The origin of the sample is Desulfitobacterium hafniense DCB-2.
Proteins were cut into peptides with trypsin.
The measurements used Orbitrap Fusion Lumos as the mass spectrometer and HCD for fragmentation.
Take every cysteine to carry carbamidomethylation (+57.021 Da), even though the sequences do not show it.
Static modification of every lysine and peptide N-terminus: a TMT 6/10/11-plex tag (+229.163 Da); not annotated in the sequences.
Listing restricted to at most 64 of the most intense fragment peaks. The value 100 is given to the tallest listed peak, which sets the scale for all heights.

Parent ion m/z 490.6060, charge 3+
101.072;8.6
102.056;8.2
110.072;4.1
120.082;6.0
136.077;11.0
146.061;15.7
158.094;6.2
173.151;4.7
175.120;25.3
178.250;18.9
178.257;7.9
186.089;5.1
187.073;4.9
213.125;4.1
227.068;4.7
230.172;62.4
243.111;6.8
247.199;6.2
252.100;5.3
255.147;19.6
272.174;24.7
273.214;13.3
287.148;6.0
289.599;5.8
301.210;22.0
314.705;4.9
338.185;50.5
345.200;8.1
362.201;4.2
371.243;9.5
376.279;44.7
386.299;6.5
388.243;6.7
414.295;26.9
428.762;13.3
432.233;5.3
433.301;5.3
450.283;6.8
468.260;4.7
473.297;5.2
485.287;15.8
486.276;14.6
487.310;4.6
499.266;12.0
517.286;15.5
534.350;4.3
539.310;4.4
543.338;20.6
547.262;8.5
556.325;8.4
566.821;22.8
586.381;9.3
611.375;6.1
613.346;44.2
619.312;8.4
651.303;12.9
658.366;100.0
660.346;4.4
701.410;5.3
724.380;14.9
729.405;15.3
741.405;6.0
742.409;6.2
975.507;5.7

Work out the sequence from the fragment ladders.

Precursor at m/z 490.6060 and 3+, hence neutral mass 1468.796 Da.

Start at 19.018 (water plus a proton) and follow the y series from the C-terminus:
y1 175.120: +156.102 = R
y2 272.174: +97.054 = P
y3 371.243: +99.069 = V
y4 485.287: +114.044 = N
y5 556.325: +71.038 = A
y6 613.346: +57.021 = G
y7 741.405: +128.059 = Q
Step from the final y ion to the whole peptide (MH+): 728.40 = unidentified residues

b series, read from the N-terminus, starting from a proton (1.007):
b1 301.210: +300.203 = A with the terminal +229.16
b2 414.295: +113.085 = L/I
b3 543.338: +129.043 = E
b4 658.366: +115.028 = D
b5 729.405: +71.039 = A

With a calculated mass of 1468.784 Da, AIEDAQGANVPR is the matched peptide. The masses do not tell L from I, so that choice is not read from the ladders.

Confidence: 0.99
Peak annotations: [(175.120, "y1"), (272.174, "y2"), (371.243, "y3"), (485.287, "y4"), (556.325, "y5"), (613.346, "y6"), (741.405, "y7"), (301.210, "b1"), (414.295, "b2"), (543.338, "b3"), (658.366, "b4"), (729.405, "b5"), (158.094, "y1-NH3"), (255.147, "y2-NH3"), (468.260, "y4-NH3"), (724.380, "y7-NH3"), (273.214, "a1"), (386.299, "a2"), (701.410, "a5"), (186.089, "int(QG)"), (187.073, "int(DA)"), (243.111, "int(GAN)"), (101.072, "Q immonium"), (102.056, "E immonium"), (230.172, "whole tag")]